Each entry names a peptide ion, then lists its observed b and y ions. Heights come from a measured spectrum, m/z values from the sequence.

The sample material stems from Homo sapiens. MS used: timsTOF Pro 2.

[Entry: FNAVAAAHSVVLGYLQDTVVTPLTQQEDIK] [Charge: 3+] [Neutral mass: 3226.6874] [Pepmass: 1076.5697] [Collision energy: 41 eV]
n	Peak m/z	I(rel)	label
1	536.288	100.0	y9²⁺
2	685.880	73.3	y12²⁺
3	736.404	11.1	y13²⁺
4	929.478	86.7	b18²⁺
5	1071.568	53.3	y9
6	1172.616	48.9	y10
7	1271.684	77.8	y11

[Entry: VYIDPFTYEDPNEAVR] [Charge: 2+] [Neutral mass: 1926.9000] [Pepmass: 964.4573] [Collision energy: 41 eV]
n	Peak m/z	I(rel)	label
1	376.223	41.0	b3
2	491.250	61.5	b4
3	588.303	34.2	b5
4	588.310	31.7	y5
5	685.363	32.3	y6
6	735.371	33.5	b6
7	800.390	18.0	y7
8	836.419	100.0	b7
9	929.432	55.3	y8
10	999.482	63.3	b8
11	1092.496	32.9	y9
12	1193.543	32.9	y10
13	1243.552	18.6	b10
14	1340.604	26.1	b11
15	1437.664	47.2	y12

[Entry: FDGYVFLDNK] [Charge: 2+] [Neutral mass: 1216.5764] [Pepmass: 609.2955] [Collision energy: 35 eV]
n	Peak m/z	I(rel)	label
1	376.183	71.6	y3
2	489.267	40.6	y4
3	636.335	93.3	y5
4	735.404	100.0	y6
5	898.467	28.4	y7
6	955.488	14.9	y8
7	1070.515	33.8	y9

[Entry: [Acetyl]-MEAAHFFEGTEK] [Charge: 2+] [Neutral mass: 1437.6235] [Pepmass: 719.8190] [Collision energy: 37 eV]
n	Peak m/z	I(rel)	label
1	303.101	65.3	b2
2	374.138	100.0	b3
3	377.203	70.7	y3
4	434.225	69.3	y4
5	445.175	34.7	b4
6	563.267	45.3	y5
7	582.234	89.4	b5
8	710.336	37.3	y6
9	729.302	77.3	b6
10	857.404	45.3	y7
11	876.371	73.3	b7
12	994.463	66.7	y8
13	1005.413	62.6	b8
14	1065.500	42.7	y9
15	1136.537	76.0	y10
16	1163.483	80.0	b10